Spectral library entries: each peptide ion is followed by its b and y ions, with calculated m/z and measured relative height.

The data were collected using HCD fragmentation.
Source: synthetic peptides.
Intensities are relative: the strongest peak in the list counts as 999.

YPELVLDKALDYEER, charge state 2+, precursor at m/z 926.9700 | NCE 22
175.119 190 y_1
261.123 105 b_2
304.162 286 y_2
390.166 124 b_3
503.250 215 b_4
596.267 999 y_4
602.318 439 b_5
711.294 233 y_5
715.403 234 b_6
732.391 328 y_12^2
796.912 392 y_13^2
824.378 252 y_6
830.429 506 b_7
845.438 368 y_14^2
895.416 541 y_7
958.524 323 b_8
1023.511 513 y_8
1029.562 234 b_9
1138.537 443 y_9
1142.646 134 b_10
1251.622 545 y_10
1257.672 811 b_11
1350.690 260 y_11
1549.778 152 b_13

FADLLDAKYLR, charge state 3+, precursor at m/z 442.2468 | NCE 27
175.119 57 y_1
219.113 171 b_2
226.137 3 y_3^2
288.203 36 y_2
290.184 30 y_4^2
325.703 209 y_5^2
334.140 92 b_3
383.216 99 y_6^2
439.758 307 y_7^2
447.224 19 b_4
451.266 241 y_3
496.300 314 y_8^2
553.814 999 y_9^2
560.308 7 b_5
579.361 111 y_4
589.332 902 y_10^2
650.398 170 y_5
675.335 7 b_6
765.425 345 y_6
878.509 145 y_7
991.594 12 y_8

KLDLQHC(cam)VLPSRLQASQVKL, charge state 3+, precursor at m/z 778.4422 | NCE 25
132.102 15 y_1
242.186 32 b_2
260.197 452 y_2
357.213 82 b_3
359.265 73 y_3
448.226 41 b_7^2
470.297 34 b_4
497.761 62 b_8^2
554.303 141 b_9^2
598.356 37 b_5
613.864 100 y_11^2
670.406 38 y_12^2
719.941 18 y_13^2
724.396 29 b_12^2
735.415 107 b_6
799.956 99 y_14^2
844.967 49 b_14^2
868.485 192 y_15^2
880.485 55 b_15^2
895.445 30 b_7
924.001 132 b_16^2
932.515 96 y_16^2
988.031 547 b_17^2
989.057 243 y_17^2
994.514 23 b_8
1037.565 999 b_18^2
1046.570 151 y_18^2
1101.612 17 b_19^2
1103.112 81 y_19^2
1107.598 59 b_9
1226.722 26 y_11

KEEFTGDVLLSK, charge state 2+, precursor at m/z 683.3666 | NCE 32
147.113 296 y_1
234.145 999 y_2
258.145 167 b_2
347.229 473 y_3
387.187 161 b_3
404.180 27 b_7^2
453.714 40 b_8^2
460.313 298 y_4
510.256 15 b_9^2
534.256 92 b_4
559.381 267 y_5
610.314 18 b_11^2
635.304 61 b_5
692.325 30 b_6
731.430 270 y_7
807.352 311 b_7
832.477 355 y_8
906.420 453 b_8
979.546 299 y_9
1019.504 502 b_9
1108.589 455 y_10
1132.589 190 b_10
1219.620 129 b_11
1237.631 387 y_11

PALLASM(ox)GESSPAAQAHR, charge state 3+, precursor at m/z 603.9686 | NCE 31
169.097 446 b_2
175.119 115 y_1
282.181 407 b_3
291.659 48 y_5^2
312.178 105 y_2
375.704 762 y_7^2
383.215 167 y_3
395.265 153 b_4
419.220 144 y_8^2
462.736 51 y_9^2
466.302 182 b_5
511.274 218 y_4
527.257 24 y_10^2
553.334 93 b_6
555.768 67 y_11^2
582.311 250 y_5
629.286 87 y_12^2
653.348 196 y_6
672.802 169 y_13^2
700.370 76 b_7
708.320 324 y_14^2
750.401 999 y_7
757.391 69 b_8
764.862 186 y_15^2
821.404 158 y_16^2
837.433 154 y_8
856.923 95 y_17^2
886.434 97 b_9
924.465 300 y_9
973.466 60 b_10
1060.498 97 b_11
1110.529 107 y_11

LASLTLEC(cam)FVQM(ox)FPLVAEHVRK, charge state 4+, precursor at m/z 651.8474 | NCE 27
185.128 150 b_2
486.292 91 b_5
490.934 134 y_12^3
523.957 103 y_13^3
524.817 233 y_9^2
598.351 280 y_10^2
626.324 109 y_15^3
671.869 541 y_11^2
735.898 999 y_12^2
739.421 169 y_6
785.432 518 y_13^2
858.966 350 y_14^2
888.450 158 b_8
938.982 225 y_15^2
1003.503 253 y_16^2
1035.518 132 b_9
1048.626 134 y_9
1110.569 123 y_18^2